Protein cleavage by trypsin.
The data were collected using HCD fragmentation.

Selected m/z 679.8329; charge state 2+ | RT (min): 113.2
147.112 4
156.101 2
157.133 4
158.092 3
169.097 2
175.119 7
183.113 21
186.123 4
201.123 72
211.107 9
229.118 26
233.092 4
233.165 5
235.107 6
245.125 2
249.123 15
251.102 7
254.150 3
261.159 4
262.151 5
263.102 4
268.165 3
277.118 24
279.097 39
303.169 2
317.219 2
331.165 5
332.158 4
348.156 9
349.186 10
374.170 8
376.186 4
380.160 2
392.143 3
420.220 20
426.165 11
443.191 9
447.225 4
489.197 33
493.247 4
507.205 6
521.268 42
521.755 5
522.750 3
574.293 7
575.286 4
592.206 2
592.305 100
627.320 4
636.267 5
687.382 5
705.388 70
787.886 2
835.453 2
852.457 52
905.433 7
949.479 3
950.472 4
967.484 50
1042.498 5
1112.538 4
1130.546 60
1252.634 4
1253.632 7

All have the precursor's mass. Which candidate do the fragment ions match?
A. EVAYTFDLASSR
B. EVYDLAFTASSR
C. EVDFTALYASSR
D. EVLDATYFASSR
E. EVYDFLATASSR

Result: E, EVYDFLATASSR. Matching b and y ions: 6 for A, 10 for B, 6 for C, 6 for D and 12 for E.

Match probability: 99%
Fragment annotation: y(1)-NH3 158.092 | y(1) 175.119 | a(2) 201.123 | b(2)-H2O 211.107 | b(2) 229.118 | int(FL-CO) 233.165 | int(DF-CO) 235.107 | y(2)-NH3 245.125 | int(YD-CO) 251.102 | int(FL) 261.159 | y(2) 262.151 | int(DF) 263.102 | int(YD) 279.097 | y(3)-NH3 332.158 | y(3) 349.186 | b(3)-H2O 374.170 | int(DFL) 376.186 | y(4) 420.220 | int(YDF) 426.165 | int(DFLA) 447.225 | b(4)-H2O 489.197 | b(4) 507.205 | y(5) 521.268 | y(6)-H2O 574.293 | y(6) 592.305 | b(5)-H2O 636.267 | y(7)-H2O 687.382 | y(7) 705.388 | y(8) 852.457 | y(9)-H2O 949.479 | y(9) 967.484 | y(10)-H2O 1112.538 | y(10) 1130.546